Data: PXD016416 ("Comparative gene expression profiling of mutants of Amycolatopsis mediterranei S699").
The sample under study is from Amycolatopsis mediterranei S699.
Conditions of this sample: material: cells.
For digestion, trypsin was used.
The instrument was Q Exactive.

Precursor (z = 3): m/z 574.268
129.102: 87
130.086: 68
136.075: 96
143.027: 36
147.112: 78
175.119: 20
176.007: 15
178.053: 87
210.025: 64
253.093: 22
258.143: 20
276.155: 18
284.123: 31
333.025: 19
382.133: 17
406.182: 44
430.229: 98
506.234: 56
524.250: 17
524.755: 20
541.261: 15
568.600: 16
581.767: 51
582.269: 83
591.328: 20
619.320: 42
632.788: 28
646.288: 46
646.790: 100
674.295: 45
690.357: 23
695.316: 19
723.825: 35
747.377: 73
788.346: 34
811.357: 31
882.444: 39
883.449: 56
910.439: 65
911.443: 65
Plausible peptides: {"REGYIAGYHDEPGEK": 0.99}
Modifications: none
Molecular formula: C75H109N21O26
Calculated monoisotopic mass: 1719.7853 Da
Bond coverage: 10 of 14
Species: Amycolatopsis mediterranei
Marked peaks: {"129.102": "y1-H2O", "130.086": "y1-NH3", "136.075": "Imm-Y", "147.112": "y1", "253.093": "int. HD", "258.143": "y2-H2O", "276.155": "y2", "284.123": "int. EPG", "382.133": "int. HDE", "406.182": "y7++", "430.229": "y4", "506.234": "b4", "524.250": "b9++", "524.755": "b9++ M+1", "541.261": "y5-H2O", "581.767": "b10++", "591.328": "a5", "619.320": "b5", "646.288": "b11++", "674.295": "y6", "690.357": "b6", "747.377": "b7", "811.357": "y7", "882.444": "a8", "910.439": "b8", "911.443": "b8 M+1"}